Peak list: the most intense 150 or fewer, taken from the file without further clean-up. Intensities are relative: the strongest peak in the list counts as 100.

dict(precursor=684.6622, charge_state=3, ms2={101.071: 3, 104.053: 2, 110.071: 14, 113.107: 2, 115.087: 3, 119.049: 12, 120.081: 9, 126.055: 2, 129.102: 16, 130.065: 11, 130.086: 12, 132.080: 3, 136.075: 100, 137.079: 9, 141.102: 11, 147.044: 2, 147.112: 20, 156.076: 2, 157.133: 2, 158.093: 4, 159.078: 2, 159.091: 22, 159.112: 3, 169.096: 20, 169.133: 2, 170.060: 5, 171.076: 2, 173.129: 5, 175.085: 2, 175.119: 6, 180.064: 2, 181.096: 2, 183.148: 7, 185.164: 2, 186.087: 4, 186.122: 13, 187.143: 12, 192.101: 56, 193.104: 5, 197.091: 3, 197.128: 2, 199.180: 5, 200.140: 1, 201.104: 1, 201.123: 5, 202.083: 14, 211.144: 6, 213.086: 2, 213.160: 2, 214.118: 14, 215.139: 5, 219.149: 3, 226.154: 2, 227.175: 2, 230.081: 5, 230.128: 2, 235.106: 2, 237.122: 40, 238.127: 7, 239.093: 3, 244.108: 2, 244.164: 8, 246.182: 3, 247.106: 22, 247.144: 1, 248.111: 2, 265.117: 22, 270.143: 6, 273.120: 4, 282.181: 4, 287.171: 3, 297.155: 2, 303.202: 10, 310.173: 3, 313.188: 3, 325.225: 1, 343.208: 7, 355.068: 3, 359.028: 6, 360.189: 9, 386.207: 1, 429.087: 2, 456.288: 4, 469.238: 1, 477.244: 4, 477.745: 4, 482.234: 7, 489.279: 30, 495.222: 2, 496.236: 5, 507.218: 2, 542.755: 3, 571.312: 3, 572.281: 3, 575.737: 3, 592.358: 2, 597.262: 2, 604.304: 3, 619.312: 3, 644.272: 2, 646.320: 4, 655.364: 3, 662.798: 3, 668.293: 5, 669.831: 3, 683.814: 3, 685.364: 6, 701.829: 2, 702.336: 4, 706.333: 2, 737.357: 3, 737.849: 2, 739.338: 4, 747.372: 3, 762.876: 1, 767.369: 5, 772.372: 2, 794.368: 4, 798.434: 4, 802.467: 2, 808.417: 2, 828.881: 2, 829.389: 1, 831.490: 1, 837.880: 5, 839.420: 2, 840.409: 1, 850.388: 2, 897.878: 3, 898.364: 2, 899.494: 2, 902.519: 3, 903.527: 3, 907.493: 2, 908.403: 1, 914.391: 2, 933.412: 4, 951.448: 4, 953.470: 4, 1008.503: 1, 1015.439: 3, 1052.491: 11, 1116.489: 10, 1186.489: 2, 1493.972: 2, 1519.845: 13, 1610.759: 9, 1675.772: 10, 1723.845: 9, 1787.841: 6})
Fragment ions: y1 +K at 147.11, y2 +V at 246.18, y3 +G at 303.20, y4 +W at 489.28, y5 +D at 604.30, y6 +Y at 767.37, y7 +M[+15.9949] at 914.39, y8 +T at 1015.44, y9 +T at 1116.49, y11²⁺ +TK[+57.0215] at 701.83, y12²⁺ +A at 737.36, y13²⁺ +N at 794.37, y14²⁺ +S at 837.88, y15 +L at 1787.84, b2 +YT at 265.12, y1-H2O at 129.10, y1-NH3 at 130.09, y8-CH4SO at 951.45, y9-CH4SO at 1052.49, y11-CH4SO²⁺ at 669.83, y14-CH4SO at 1610.76, y14-H2O²⁺ at 828.88, y15-CH4SO at 1723.85, b2-H2O at 247.11, b3-H2O at 360.19, a2 at 237.12, internal-NA-CO at 158.09, internal-LS-CO at 173.13, internal-NA at 186.09, internal-TL-CO at 187.14, internal-TL-H2O at 197.13, internal-LS at 201.12, internal-SN at 202.08, internal-TL at 215.14, internal-WG at 244.11, internal-SNA at 273.12, internal-TK[+57.0215] at 287.17, immonium M at 104.05, immonium Y at 136.08, immonium W at 159.09, immonium Y isotope at 137.08, a2 isotope at 238.13, b2-H2O isotope at 248.11, y11²⁺ isotope at 702.34, y14-H2O²⁺ isotope at 829.39
Proposed sequence: YTLSNATK[+57.0215]TTM[+15.9949]YDWGVK - likely, 75%
Neutral mass: 2050.965 Da

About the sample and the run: Digested with trypsin. The mass spectrometer used for acquisition was Q Exactive. Fragments with a clear isotope pattern were recalculated as singly charged ions.